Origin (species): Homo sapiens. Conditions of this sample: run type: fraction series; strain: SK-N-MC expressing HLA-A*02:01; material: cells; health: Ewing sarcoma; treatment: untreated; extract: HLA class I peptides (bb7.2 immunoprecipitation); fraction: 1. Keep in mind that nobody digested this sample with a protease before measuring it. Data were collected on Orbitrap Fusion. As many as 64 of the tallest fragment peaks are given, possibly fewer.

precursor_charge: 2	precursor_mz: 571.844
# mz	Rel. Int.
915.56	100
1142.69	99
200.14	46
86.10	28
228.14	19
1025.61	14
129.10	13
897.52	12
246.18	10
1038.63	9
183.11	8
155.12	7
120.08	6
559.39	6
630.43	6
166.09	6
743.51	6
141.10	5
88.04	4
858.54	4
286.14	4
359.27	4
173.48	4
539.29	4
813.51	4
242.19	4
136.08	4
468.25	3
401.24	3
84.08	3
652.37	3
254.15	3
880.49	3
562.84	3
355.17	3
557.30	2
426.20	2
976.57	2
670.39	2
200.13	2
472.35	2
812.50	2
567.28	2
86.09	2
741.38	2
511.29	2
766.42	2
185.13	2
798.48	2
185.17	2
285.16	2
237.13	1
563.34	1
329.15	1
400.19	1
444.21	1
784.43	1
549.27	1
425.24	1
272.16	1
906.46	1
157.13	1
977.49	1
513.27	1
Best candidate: NIGDLASILKV (99%)
Theoretical neutral mass: 1141.6707 Da
Explained intensity: 78%
Backbone bonds with an ion: 9 of 10
Species: Homo sapiens
Observed mass: 1141.673 Da
Residues the ladder does not order: N1-I2
Annotated peaks: y2 246.18, y3 359.27, y4 472.35, y5 559.39, y6 630.43, y7 743.51, y8 858.54, y9 915.56, b2 228.14, b3 285.16, b4 400.19, b5 513.27, b8 784.43, b9 897.52, b10 1025.61, b6-NH3 567.28, b8-H2O 766.42, b9-NH3 880.49, a2 200.14, p-H2O^2+ 562.84, p-NH3^2+ 563.34, p 1142.69, internal LA-CO 157.13, internal LA 185.13, internal LK 242.19, internal LAS-H2O 254.15, internal LAS 272.16, internal IGD 286.14, Imm-K-NH3 84.08, Imm-L/I 86.10, Imm-D 88.04